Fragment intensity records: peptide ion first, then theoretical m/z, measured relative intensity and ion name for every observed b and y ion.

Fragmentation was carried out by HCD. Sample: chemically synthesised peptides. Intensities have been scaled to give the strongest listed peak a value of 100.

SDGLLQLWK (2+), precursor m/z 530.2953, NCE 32
147.113	29	y(1)
203.066	59	b(2)
260.088	77	b(3)
333.192	57	y(2)
344.213	4	y(5)^2+
373.172	16	b(4)
446.276	36	y(3)
486.256	5	b(5)
574.335	34	y(4)
614.314	2	b(6)
687.419	100	y(5)
727.398	2	b(7)
800.503	11	y(6)
857.524	64	y(7)
972.551	8	y(8)

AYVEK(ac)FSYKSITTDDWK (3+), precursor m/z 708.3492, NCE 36
147.113	37	y(1)
235.108	93	b(2)
333.192	100	y(2)
448.219	33	y(3)
563.246	9	y(4)
664.294	17	y(5)
765.341	57	y(6)
830.914	16	y(13)^2+
878.425	18	y(7)
895.436	16	y(14)^2+
895.928	21	b(15)^2+
944.970	8	y(15)^2+
965.457	49	y(8)
1093.552	19	y(9)
1256.616	6	y(10)
1343.648	23	y(11)
1490.716	9	y(12)

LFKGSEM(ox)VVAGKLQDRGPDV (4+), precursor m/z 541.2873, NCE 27
118.086	2	y(1)
261.160	6	b(2)
387.187	1	y(4)
405.197	30	b(7)^2+
418.898	6	y(12)^3+
454.731	9	b(8)^2+
500.933	4	y(14)^3+
504.265	2	b(9)^2+
514.280	3	y(9)^2+
542.791	24	y(10)^2+
543.289	12	y(5)
578.309	100	y(11)^2+
627.844	89	y(12)^2+
634.663	28	y(18)^3+
658.315	4	y(6)
662.351	12	b(6)
677.378	33	y(13)^2+
683.686	35	y(19)^3+
786.374	5	y(7)
809.386	18	b(7)
887.444	6	y(17)^2+
899.458	7	y(8)
908.455	12	b(8)

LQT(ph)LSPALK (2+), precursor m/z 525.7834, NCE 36
147.113	32	y(1)
242.150	27	b(2)
260.197	28	y(2)
331.234	10	y(3)
423.164	7	b(3)
428.287	100	y(4)
469.241	1	y(8)^2+
515.319	63	y(5)
623.280	3	b(5)
628.403	32	y(6)
809.417	3	y(7)

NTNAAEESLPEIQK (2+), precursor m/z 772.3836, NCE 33
147.113	7	y(1)
216.098	59	b(2)
275.171	15	y(2)
330.141	13	b(3)
388.255	16	y(3)
401.178	26	b(4)
472.215	6	b(5)
517.298	3	y(4)
601.258	3	b(6)
614.351	100	y(5)
727.435	11	y(6)
730.300	1	b(7)
814.467	19	y(7)
943.509	17	y(8)
1072.552	20	y(9)
1143.589	20	y(10)
1214.626	9	y(11)
1328.669	5	y(12)

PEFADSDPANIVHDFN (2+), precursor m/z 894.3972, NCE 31
133.061	7	y(1)
227.103	100	b(2)
280.129	3	y(2)
374.171	49	b(3)
395.156	3	y(3)
445.208	18	b(4)
532.215	66	y(4)
560.235	33	b(5)
631.283	24	y(5)
647.267	7	b(6)
697.323	4	b(13)^2+
754.836	13	b(14)^2+
762.294	43	b(7)
858.410	8	y(7)
929.448	3	y(8)
1026.500	54	y(9)
1044.427	7	b(10)
1141.527	8	y(10)
1157.511	7	b(11)
1228.559	10	y(11)
1256.579	5	b(12)
1343.586	10	y(12)
1414.623	9	y(13)
1561.692	7	y(14)

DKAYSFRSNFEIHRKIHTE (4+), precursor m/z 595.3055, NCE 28
148.060	4	y(1)
244.129	9	b(2)
249.108	9	y(2)
315.166	5	b(3)
386.167	3	y(3)
517.299	5	y(8)^2+
627.324	1	b(15)^3+
634.331	9	y(15)^3+
665.018	3	b(16)^3+
688.685	33	y(16)^3+
710.705	12	b(17)^3+
712.376	100	y(11)^2+

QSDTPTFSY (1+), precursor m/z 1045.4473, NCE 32
182.081	10	y(1)
216.098	14	b(2)
269.113	33	y(2)
331.125	17	b(3)
416.182	23	y(3)
432.173	25	b(4)
517.229	6	y(4)
529.225	6	b(5)
614.282	100	y(5)
630.273	5	b(6)
715.330	8	y(6)
777.341	3	b(7)
864.373	6	b(8)